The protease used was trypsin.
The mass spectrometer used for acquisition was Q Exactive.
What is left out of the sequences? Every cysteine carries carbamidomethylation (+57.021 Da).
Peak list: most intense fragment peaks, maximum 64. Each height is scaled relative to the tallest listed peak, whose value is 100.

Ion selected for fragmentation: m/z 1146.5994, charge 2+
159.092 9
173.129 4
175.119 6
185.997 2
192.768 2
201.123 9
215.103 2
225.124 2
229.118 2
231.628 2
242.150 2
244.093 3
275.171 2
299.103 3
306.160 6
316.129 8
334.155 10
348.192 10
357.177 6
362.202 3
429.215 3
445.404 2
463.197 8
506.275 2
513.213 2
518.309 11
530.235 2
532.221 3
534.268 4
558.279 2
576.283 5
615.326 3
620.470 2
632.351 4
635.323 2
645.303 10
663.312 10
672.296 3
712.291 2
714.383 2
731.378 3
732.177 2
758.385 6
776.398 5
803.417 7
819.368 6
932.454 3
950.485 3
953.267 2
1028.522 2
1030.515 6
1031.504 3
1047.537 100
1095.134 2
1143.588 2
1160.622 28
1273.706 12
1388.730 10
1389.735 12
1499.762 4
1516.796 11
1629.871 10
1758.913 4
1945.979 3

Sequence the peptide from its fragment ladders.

The precursor has m/z 1146.5994 and charge 2+, which gives a neutral mass of 2291.184 Da.

y series, C-terminal residue first, counted from water plus a proton (19.018):
y1 175.119: +156.101 = R
y? 518.309: +343.190 = a gap (residues unknown)
y? 632.351: +114.042 = N
y? 803.417: +171.066 = tentatively G + N, order unknown
y? 950.485: +147.068 = F
y? 1047.537: +97.052 = P
y? 1160.622: +113.085 = L/I
y? 1273.706: +113.084 = L/I
y? 1388.730: +115.024 = D
y? 1516.796: +128.066 = Q
y? 1629.871: +113.075 = L/I
y? 1758.913: +129.042 = E
From the final y ion to the whole peptide (MH+): 533.28 = a gap (residues unknown)

b fragments, read from the N-terminus, starting with one proton (1.007):
b2 201.123: +200.116 = tentatively L/I + S, or T + V, order unknown
b3 348.192: +147.069 = F
b4 534.268: +186.076 = W
b5 663.312: +129.044 = E
b6 776.398: +113.086 = L/I

The steps fix (200.116 Da)FWELQDLLPF(171.066 Da)N(343.190 Da)R, where a mass stands for residues that they leave open. L = Leu or Ile.

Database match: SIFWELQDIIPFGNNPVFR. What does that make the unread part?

- SI: calculated 200.116, observed 200.116
- GN: calculated 171.064, observed 171.066
- PVF: calculated 343.190, observed 343.190
Its calculated mass is 2291.174 Da, and the precursor gives 2291.184.

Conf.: 99%
Peak labels:
m/z 159.092: imm(W)
m/z 173.129: a2
m/z 175.119: y1
m/z 201.123: b2
m/z 229.118: internal-DI
m/z 242.150: internal-LQ
m/z 244.093: internal-QD
m/z 306.160: internal-FW-CO
m/z 316.129: internal-WE
m/z 334.155: internal-FW
m/z 348.192: b3
m/z 357.177: internal-LQD
m/z 429.215: internal-WEL
m/z 463.197: internal-FWE
m/z 506.275: a4
m/z 518.309: y4
m/z 530.235: internal-PFGNN
m/z 534.268: b4
m/z 576.283: internal-IFWE
m/z 615.326: y5-NH3
m/z 632.351: y5
m/z 635.323: a5
m/z 645.303: b5-H2O
m/z 663.312: b5
m/z 758.385: b6-H2O
m/z 776.398: b6
m/z 803.417: y7
m/z 950.485: y8
m/z 1030.515: y9-NH3
m/z 1047.537: y9
m/z 1143.588: y10-NH3
m/z 1160.622: y10
m/z 1273.706: y11
m/z 1388.730: y12
m/z 1389.735: y12 isotope
m/z 1499.762: y13-NH3
m/z 1516.796: y13
m/z 1629.871: y14
m/z 1758.913: y15